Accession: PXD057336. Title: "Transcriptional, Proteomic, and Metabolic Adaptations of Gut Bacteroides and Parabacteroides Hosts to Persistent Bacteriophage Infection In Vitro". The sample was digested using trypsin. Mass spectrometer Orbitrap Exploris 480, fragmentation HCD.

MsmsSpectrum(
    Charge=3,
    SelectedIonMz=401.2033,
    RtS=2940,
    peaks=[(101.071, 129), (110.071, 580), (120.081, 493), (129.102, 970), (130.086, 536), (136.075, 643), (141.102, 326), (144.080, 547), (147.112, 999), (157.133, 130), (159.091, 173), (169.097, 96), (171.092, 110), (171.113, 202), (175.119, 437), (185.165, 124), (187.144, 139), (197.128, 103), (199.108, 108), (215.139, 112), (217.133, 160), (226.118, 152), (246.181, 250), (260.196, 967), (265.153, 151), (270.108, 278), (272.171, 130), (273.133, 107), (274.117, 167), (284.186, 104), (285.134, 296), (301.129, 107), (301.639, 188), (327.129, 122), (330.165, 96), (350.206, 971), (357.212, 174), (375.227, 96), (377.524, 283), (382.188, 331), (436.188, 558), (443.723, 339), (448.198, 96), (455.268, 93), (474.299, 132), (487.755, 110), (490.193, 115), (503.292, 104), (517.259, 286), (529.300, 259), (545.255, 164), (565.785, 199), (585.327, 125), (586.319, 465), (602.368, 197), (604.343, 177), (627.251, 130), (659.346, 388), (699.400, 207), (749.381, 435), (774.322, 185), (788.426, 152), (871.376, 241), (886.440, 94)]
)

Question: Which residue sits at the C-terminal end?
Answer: The residue is lysine (K).

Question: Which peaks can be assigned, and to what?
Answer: y1 at 147.112; y2 at 260.196; y3 at 375.227; y5 at 529.300; y5(2+) at 265.153; y6 at 586.319; y7 at 749.381; y8 at 886.440; y8(2+) at 443.723; y9(2+) at 517.259; y10(2+) at 565.785; y10(3+) at 377.524; b2 at 169.097; y1-18 at 129.102; y1-17 at 130.086; y3-18 at 357.212; a2 at 141.102; PGD internal at 270.108; HY-28 internal at 273.133; FH internal at 285.134; HY internal at 301.129; GPGD internal at 327.129; PFH internal at 382.188; FHY internal at 448.198; imm. H at 110.071; imm. F at 120.081; imm. Y at 136.075

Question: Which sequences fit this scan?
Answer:
1) APFHYGPGDIK (confidence 99%)